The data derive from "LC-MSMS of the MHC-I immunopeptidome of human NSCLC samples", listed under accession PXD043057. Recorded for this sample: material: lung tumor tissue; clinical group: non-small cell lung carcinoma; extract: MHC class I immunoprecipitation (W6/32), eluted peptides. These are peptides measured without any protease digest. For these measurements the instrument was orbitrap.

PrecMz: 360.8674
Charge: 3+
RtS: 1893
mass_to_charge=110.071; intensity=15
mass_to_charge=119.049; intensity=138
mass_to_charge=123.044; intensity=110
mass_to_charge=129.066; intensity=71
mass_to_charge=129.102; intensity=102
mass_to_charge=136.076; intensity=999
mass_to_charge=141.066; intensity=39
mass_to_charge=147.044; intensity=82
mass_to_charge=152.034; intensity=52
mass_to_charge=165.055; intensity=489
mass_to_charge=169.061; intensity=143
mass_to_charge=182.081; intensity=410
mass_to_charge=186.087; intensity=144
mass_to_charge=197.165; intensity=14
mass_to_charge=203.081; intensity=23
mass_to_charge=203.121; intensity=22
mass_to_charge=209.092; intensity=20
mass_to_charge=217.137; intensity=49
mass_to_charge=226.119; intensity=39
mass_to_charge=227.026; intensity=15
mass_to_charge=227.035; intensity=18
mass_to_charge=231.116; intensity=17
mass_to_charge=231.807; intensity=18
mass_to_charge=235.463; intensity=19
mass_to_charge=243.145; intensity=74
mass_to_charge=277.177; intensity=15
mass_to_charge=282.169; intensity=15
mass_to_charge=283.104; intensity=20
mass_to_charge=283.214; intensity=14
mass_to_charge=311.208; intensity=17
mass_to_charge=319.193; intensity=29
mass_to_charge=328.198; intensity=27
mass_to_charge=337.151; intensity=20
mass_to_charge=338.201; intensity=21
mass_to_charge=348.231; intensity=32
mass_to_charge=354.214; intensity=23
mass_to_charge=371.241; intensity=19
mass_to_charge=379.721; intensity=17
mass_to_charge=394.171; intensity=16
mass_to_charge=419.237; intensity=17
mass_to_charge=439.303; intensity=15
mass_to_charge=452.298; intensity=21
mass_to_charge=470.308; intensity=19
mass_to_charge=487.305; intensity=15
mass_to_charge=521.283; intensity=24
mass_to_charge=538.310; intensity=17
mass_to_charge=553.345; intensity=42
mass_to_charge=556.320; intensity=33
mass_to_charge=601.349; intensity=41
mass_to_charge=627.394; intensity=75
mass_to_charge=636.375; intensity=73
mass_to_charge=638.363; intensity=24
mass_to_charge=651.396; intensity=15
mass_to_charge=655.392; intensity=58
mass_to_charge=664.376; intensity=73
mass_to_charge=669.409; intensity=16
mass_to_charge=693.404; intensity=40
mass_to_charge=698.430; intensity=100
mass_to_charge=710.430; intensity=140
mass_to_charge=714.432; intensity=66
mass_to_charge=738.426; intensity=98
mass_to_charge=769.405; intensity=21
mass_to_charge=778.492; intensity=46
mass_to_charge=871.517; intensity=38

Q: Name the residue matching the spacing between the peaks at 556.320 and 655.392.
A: The separation is 99.072, consistent with valine (V) at residue mass 99.068.

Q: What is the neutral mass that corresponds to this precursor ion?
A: With 1.00728 as the proton mass, (m/z − 1.00728) × 3 = 1079.580 Da.

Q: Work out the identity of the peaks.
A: 182.081 [y1 +Y], 186.087 [b2 +GQ], 556.320 [b5 +NKK], 655.392 [b6 +V], 328.198 [b6++], 169.061 [b2-NH3], 283.104 [b3-NH3], 538.310 [b5-H2O], 638.363 [b6-NH3], 319.193 [b6-H2O++], 769.405 [b7-NH3], 627.394 [a6], 203.121 [internal VM-CO], 231.116 [internal VM], 243.145 [internal NK], 371.241 [internal NKK], 470.308 [internal NKKV], 487.305 [internal KKVM], 136.076 [imm(Y)]

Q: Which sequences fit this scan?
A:
* GQNKKVMIY (confidence 99%)

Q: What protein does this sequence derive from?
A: Chromodomain-helicase-DNA-binding protein 5 (CHD5, Q8TDI0), residues 1138 to 1146 (not unique: other genes encoding it, 1).

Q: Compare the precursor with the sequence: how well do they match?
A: The error is +0.6 ppm, given a calculated m/z of 360.8672.

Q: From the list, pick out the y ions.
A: y1.